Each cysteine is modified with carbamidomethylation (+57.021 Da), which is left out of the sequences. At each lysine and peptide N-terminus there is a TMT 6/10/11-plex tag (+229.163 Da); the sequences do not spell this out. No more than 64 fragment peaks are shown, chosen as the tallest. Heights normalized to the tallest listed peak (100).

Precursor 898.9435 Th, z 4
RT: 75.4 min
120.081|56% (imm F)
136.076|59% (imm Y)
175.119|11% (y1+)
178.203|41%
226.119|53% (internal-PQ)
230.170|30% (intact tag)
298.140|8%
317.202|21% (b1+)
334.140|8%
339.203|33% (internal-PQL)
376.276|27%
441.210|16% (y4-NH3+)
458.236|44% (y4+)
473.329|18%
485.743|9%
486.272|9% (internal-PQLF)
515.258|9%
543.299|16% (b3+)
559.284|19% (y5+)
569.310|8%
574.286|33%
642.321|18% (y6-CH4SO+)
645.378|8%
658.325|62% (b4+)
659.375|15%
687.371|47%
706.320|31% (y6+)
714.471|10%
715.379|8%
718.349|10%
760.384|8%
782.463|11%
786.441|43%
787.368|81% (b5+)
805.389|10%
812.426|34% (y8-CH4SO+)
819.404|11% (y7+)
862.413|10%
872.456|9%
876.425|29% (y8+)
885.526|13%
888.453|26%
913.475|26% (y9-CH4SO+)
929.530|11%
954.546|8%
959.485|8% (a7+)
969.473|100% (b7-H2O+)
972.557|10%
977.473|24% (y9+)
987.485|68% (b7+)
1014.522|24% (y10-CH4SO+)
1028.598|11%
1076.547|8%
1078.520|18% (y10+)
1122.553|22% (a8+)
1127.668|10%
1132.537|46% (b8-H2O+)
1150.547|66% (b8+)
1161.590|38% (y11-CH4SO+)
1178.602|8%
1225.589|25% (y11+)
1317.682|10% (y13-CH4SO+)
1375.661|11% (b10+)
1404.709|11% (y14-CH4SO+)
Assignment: SPEDELSYPQLFTAGM[+15.9949]LSGVFTTGIM[+15.9949]TPGER
Conf.: 99%
Modified residues: oxidation on M16 and oxidation on M26 | Elemental formula: C155[13C]4H247N36[15N]O53S2 | Monoisotopic mass: 3591.7316 Da | Bond coverage: 16 of 30 | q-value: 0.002 | Protein's organism: Mus musculus | Observed mass: 3591.745 Da | Order not shown by the fragments: P2-E3, L6-S7, P9-Q10, L11-V20, P28-E30

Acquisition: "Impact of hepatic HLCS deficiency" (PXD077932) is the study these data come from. Biological source: Mus musculus. Experimental condition: run type: fraction series; material: liver; genotype: Hlcs floxed; time: 24 h fasted; tmt mix: eGFP-injected control and iCre-injected Hlcs liver knockout; fraction: 5. Proteins were cut into peptides with trypsin. Instrument: Orbitrap Fusion Lumos (fragmentation by HCD).